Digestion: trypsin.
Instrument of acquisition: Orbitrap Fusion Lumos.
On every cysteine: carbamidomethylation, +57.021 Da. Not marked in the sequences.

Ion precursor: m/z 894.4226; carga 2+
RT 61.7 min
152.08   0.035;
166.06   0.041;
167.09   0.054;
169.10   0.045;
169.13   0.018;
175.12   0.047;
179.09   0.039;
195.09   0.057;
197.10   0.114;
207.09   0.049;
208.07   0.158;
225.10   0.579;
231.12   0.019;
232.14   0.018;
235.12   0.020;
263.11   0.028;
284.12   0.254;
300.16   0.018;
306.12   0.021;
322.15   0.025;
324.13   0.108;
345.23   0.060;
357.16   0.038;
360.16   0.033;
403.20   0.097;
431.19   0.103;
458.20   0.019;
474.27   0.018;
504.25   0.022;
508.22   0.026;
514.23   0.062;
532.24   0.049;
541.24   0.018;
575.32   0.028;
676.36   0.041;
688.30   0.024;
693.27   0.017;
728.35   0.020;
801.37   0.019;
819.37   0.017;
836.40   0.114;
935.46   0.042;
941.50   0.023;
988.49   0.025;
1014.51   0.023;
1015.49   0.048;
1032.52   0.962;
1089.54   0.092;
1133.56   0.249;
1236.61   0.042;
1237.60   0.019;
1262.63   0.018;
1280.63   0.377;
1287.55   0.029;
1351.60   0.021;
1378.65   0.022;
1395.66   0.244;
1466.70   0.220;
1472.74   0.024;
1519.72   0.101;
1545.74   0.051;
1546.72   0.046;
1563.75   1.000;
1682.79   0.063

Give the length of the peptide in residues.
The peptide is 16 residues long.

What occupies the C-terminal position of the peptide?
It is arginine (R).

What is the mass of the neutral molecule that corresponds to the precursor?
Mass (neutral) 1786.831 Da, computed as (m/z − 1.00728) × 2.

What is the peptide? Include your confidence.
SHPADFTPVCTTELGR
ID confidence: 99%

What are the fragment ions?
y14 = 1563.75; y9 = 1032.52; b2 = 225.10; y11 = 1280.63; int PAD = 284.12; y10 = 1133.56; y12 = 1395.66; y13 = 1466.70; y7 = 836.40; a2 = 197.10; int PADF = 431.19; y15-H2O = 1682.79; y3 = 345.23; y14-H2O = 1545.74; int PADFT = 532.24; b2-H2O = 207.09; y9-NH3 = 1015.49; y1 = 175.12; y14-NH3 = 1546.72; int PA = 169.10; y8 = 935.46; y6 = 676.36; int PVC = 357.16; y5 = 575.32; b5 = 508.22; b3 = 322.15; int PVCTTE = 688.30; y9-H2O = 1014.51; int TPVC = 458.20; int ELG = 300.16; y11-H2O = 1262.63; y4 = 474.27; y2 = 232.14; y7-NH3 = 819.37

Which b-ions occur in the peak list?
b2, b3 and b5.

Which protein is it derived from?
1-Cys peroxiredoxin (g.13796, A0A1B6G202, Cuerna arida), residues 62 to 77 (shared; other genes: 1).